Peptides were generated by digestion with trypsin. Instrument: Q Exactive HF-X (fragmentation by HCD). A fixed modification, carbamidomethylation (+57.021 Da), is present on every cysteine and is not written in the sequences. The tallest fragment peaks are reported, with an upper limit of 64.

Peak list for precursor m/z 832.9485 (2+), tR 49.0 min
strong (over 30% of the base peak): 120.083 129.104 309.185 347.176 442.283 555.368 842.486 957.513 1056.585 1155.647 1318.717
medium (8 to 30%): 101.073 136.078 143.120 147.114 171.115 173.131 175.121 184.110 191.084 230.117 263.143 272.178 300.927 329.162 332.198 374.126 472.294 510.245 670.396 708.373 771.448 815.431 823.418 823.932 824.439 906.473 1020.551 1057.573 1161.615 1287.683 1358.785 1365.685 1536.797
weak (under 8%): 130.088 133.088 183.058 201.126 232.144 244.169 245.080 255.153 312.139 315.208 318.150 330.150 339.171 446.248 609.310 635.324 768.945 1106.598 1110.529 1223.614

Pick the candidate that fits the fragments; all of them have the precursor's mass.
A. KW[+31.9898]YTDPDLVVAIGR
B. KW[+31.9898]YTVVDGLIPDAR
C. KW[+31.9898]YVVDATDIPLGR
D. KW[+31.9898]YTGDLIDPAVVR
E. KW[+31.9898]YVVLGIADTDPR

Final answer: C, KW[+31.9898]YVVDATDIPLGR.

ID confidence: 90%
Annotation:
y1 +R: 175.121
y2 +G: 232.144
y4 +PL: 442.283
y5 +I: 555.368
y6 +D: 670.396
y7 +T: 771.448
y8 +A: 842.486
y9 +D: 957.513
y10 +V: 1056.585
y11 +V: 1155.647
y12 +Y: 1318.717
y13 +W[+31.9898]: 1536.797
b2 +KW[+31.9898]: 347.176
b3 +Y: 510.245
b4 +V: 609.310
b5 +V: 708.373
b6 +D: 823.418
b9 +ATD: 1110.529
b10 +I: 1223.614
b2-H2O: 329.162
b2-NH3: 330.150
parent-H2O 2+: 823.932
parent-NH3 2+: 824.439
internal-LG-CO: 143.120
internal-LG: 171.115
internal-YV: 263.143
immonium Y: 136.078